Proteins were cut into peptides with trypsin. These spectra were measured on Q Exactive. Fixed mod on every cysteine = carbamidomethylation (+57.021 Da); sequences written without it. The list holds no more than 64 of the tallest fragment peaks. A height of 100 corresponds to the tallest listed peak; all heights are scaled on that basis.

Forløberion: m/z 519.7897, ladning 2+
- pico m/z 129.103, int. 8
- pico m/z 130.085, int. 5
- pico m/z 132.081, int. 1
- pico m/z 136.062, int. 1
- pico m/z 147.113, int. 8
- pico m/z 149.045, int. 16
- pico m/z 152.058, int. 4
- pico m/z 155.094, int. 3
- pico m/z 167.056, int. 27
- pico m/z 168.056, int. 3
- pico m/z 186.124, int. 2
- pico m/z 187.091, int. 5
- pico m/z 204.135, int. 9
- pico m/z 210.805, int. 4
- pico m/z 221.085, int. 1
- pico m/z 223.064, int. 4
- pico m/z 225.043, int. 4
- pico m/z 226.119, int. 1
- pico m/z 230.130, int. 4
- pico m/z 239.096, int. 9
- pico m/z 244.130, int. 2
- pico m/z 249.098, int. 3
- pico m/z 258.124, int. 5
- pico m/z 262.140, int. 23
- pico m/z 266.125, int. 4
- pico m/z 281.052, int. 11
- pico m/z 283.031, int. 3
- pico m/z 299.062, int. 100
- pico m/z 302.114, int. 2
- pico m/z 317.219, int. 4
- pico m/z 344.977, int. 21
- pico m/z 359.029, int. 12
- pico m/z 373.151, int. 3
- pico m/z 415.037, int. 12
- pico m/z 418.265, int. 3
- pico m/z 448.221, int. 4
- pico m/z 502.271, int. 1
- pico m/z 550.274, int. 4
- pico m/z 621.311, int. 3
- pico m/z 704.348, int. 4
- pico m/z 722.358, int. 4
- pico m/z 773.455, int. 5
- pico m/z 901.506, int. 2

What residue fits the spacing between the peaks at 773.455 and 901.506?
The gap comes to 128.051. The residue that fits is glutamine (Q), residue mass 128.059.

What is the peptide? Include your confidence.
* HQGNLATIGK [0.99]

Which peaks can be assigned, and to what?
147.113 y1 +K | 204.135 y2 +G | 317.219 y3 +I | 418.265 y4 +T | 773.455 y8 | 901.506 y9 +Q | 266.125 b2 +HQ | 550.274 b5 +GNL | 621.311 b6 +A | 722.358 b7 +T | 129.103 y1-H2O | 130.085 y1-NH3 | 186.124 y2-H2O | 249.098 b2-NH3 | 704.348 b7-H2O

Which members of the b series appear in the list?
b2, b5, b6 and b7.

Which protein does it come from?
NADH:ubiquinone reductase (non-electrogenic) (BruAb2_0744, Q577N8), residues 349 to 358.

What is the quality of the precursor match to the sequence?
The calculated m/z equals 519.7882; accordingly, the error equals +2.9 ppm.

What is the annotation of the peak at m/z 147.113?
Ion y1 is the peak at m/z 147.113: the last residue (K), charge 1+.